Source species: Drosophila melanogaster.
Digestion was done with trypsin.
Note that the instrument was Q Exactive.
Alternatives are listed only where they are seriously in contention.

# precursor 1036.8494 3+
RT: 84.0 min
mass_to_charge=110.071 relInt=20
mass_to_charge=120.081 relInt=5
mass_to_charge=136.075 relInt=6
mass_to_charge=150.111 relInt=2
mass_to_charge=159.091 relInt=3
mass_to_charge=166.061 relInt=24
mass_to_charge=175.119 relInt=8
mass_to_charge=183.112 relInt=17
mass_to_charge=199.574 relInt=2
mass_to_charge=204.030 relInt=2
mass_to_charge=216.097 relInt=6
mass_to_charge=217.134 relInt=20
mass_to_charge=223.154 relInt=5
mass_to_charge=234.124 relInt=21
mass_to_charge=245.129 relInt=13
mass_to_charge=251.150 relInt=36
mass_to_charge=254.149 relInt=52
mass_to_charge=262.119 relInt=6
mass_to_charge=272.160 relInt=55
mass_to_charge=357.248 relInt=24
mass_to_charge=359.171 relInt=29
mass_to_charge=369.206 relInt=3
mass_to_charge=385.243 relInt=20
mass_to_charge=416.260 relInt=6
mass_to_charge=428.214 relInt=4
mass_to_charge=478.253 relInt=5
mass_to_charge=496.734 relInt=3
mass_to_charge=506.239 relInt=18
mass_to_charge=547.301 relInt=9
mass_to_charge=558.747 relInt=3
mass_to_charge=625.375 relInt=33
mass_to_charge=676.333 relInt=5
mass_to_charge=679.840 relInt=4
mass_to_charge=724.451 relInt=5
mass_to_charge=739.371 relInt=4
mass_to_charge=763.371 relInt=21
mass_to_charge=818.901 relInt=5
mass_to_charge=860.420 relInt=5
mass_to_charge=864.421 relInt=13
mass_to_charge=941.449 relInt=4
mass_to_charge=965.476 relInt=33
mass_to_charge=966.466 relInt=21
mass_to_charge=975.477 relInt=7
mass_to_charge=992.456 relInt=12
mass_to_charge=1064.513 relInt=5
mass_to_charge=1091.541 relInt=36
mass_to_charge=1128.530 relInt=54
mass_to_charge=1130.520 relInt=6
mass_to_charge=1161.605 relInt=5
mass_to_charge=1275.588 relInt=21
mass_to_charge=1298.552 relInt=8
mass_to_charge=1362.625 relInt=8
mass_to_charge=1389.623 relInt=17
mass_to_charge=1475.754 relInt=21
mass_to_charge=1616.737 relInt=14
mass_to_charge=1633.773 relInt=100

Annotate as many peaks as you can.
mz,ion
175.12,y1 +R
416.26,y3 +LQ
547.30,y4 +M
676.33,y5 +E
763.37,y6 +S
864.42,y7 +T
965.48,y8 +T
1128.53,y9 +Y
1275.59,y10 +F
1389.62,y11 +N
1633.77,y13 +PF
1362.63,y23++
272.16,b3 +LSA
385.24,b4 +L
1161.61,b11
1475.75,b14 +TNV
1616.74,y13-NH3
183.11,b2-H2O
254.15,b3-H2O
679.84,b13-H2O++
357.25,a4
216.10,TN internal
217.13,PF-CO internal
234.12,FN-CO internal
245.13,PF internal
262.12,FN internal
359.17,PFN internal
428.21,PSDK internal
506.24,PFNF internal
120.08,immonium F
136.08,immonium Y

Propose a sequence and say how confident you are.
LSALPSDKYSVTNVPFNFYTTSEMLQR
P(correct): 0.99

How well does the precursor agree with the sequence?
-0.3 ppm, based on a calculated m/z of 1036.8497.

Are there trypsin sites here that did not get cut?
1 in total, after K8.

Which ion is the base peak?
m/z 1633.773 is y13: the last 13 residues (PFNFYTTSEMLQR), charge 1+.

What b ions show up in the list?
b3, b4, b11 and b14.